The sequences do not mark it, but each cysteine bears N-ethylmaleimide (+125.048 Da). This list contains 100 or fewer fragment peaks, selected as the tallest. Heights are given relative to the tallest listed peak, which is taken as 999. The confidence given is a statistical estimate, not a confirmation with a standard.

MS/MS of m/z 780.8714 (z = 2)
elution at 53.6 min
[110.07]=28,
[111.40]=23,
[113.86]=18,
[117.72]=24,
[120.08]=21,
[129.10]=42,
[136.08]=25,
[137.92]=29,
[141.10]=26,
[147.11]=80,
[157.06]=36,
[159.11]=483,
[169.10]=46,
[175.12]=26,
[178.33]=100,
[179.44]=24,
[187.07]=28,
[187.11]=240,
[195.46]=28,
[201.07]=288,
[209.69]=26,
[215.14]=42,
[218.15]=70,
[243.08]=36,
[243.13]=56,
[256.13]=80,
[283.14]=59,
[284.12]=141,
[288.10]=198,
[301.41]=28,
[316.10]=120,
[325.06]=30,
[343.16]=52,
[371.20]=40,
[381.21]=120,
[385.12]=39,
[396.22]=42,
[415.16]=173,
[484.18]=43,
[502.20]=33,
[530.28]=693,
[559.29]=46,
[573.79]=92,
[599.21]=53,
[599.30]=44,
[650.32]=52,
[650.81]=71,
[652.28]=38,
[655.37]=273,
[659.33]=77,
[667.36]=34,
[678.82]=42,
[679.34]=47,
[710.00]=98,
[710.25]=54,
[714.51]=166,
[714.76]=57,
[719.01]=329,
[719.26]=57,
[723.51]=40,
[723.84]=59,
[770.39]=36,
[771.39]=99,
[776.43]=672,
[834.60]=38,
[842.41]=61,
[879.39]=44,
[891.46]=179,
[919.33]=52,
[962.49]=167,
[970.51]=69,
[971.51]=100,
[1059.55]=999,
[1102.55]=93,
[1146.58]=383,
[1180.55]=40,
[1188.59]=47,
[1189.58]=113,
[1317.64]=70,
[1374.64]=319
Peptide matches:
1. SVCSPADPNALYAK [0.99]
Mass error: -0.5 ppm
Cleavages seen: 9 of 13
Measured neutral mass: 1559.728 Da
Residues the ladder does not order: S1-V2, P8-L11
Fragment annotation:
129.10	y(1)-H2O
136.08	imm Y
147.11	y(1)
159.11	a(2)
169.10	b(2)-H2O
187.11	b(2)
218.15	y(2)
256.13	int(SPA)
284.12	int(PAD)
288.10	int(CS-CO)
316.10	int(CS)
381.21	y(3)
396.22	int(PNAL)
415.16	b(3)
502.20	b(4)
530.28	y(10)++
559.29	int(PNALY)
573.79	y(11)++
652.28	b(6)-H2O
678.82	y(12)-H2O++
776.43	y(7)
891.46	y(8)
962.49	y(9)
1059.55	y(10)
1146.58	y(11)
1374.64	y(12)
Further peaks fit a co-eluting peptide: IEQSMSLDPHFVR [z=2] - y(1) 175.12, b(2) 243.13, y(5) 655.37, y(6) 770.39, y(8) 970.51, y(10) 1188.59

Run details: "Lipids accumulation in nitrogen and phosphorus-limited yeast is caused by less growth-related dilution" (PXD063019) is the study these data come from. The study covers Yarrowia lipolytica and Rhodotorula toruloides. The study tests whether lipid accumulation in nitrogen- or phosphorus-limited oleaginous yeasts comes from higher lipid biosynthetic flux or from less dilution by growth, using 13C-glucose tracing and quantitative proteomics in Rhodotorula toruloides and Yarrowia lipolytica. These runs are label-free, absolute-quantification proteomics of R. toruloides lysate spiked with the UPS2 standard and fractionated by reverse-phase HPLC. Experimental condition: strain: IFO0880; material: cells; method: label-free data-dependent acquisition, Orbitrap Fusion Lumos. enzyme=trypsin. Ions fragmented via HCD.